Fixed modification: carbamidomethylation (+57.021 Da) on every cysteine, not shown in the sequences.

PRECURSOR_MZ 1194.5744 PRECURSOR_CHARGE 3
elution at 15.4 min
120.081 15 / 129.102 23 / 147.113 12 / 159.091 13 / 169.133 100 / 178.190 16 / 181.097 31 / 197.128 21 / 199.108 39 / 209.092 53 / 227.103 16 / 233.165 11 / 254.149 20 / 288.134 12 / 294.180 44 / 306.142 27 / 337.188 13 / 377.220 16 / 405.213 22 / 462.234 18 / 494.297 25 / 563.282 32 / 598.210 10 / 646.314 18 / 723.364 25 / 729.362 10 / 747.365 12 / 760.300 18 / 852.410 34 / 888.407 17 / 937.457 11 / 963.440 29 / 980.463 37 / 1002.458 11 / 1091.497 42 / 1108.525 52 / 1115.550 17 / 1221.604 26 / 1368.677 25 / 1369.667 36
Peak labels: y1 +K 147.113 | y2 +F 294.180 | y4 +SI 494.297 | y6 +ND 723.364 | y7 +E 852.410 | y8 +Q 980.463 | y9 +Q 1108.525 | y10 +I 1221.604 | y11 +F 1368.677 | b2 +EP 227.103 | y1-H2O 129.102 | y8-NH3 963.440 | y9-NH3 1091.497 | b2-H2O 209.092 | b3-H2O 306.142 | b4-H2O 405.213 | b5-H2O 462.234 | b6-H2O 563.282 | a2 199.108 | int. PV-CO 169.133 | int. PV 197.128 | int. PVG 254.149 | int. TW 288.134 | int. PMTWED 760.300 | F immonium 120.081 | W immonium 159.091
Leading candidate: EPPVGTTTSTQNKPMTWEDIFIQQENDSIFK
ID confidence: 0.90
Formula: C158H241N39O54S | Calculated mass: 3580.7032 Da | Error: -0.5 ppm | Backbone bonds with an ion: 10 of 30 | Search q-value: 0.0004 | Order taken from the database: E1-P2, P3-I20, N26-D27, S28-I29

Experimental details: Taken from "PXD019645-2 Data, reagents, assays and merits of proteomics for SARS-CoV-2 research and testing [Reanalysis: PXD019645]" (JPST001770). The digesting enzyme was trypsin. MS/MS acquired on Orbitrap Fusion Lumos.